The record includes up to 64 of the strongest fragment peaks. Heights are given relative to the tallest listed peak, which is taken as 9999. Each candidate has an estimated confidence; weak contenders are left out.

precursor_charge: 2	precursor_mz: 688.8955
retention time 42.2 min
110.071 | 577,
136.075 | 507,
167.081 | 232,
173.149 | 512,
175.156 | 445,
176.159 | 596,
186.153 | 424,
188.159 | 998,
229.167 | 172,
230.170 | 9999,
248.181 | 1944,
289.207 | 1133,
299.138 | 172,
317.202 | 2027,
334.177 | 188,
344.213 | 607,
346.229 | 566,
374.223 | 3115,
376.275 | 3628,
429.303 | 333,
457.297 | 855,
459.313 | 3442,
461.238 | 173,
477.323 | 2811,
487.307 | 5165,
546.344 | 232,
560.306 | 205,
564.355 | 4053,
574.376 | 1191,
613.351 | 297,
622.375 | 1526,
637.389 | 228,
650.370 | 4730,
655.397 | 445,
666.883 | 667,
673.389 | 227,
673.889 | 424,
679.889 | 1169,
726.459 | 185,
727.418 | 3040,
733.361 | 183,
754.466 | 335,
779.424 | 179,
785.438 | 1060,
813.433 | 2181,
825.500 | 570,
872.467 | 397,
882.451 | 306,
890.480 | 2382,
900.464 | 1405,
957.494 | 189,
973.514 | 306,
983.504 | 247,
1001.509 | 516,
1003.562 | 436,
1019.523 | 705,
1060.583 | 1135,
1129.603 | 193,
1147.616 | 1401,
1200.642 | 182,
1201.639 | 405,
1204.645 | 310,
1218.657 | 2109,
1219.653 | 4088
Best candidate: (tmt)-SGLYYSTK(tmt), probability 99%
Modifications: a TMT 6/10/11-plex tag on the N-terminus and a TMT 6/10/11-plex tag on K8
Mass error: +0.8 ppm
Matched intensity: 72%
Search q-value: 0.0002
Precursor neutral mass: 1375.776 Da
Order not shown by the fragments: none
Fragment matches:
imm. Y 136.075
intact tag 230.170
a1 289.207
b1 317.202
internal GLY 334.177
a2 346.229
b2 374.223
y1 376.275
a3 459.313
y2 477.323
b3 487.307
y3-H2O 546.344
y3 564.355
a4 622.375
b4 650.370
precursor-H2O++ 679.889
y4 727.418
a5 785.438
b5 813.433
y5-H2O 872.467
b6-H2O 882.451
y5 890.480
b6 900.464
a7 973.514
b7-H2O 983.504
b7 1001.509
y6 1003.562
y7 1060.583

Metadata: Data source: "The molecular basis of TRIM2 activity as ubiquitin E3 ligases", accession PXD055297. The study covers Homo sapiens and Mus musculus. The sample: method: TMT isobaric labelling, high pH reversed-phase fractionation, nanoLC-MS/MS DDA; fraction: fraction 3. Digestion enzyme: trypsin. MS/MS fragmentation: HCD.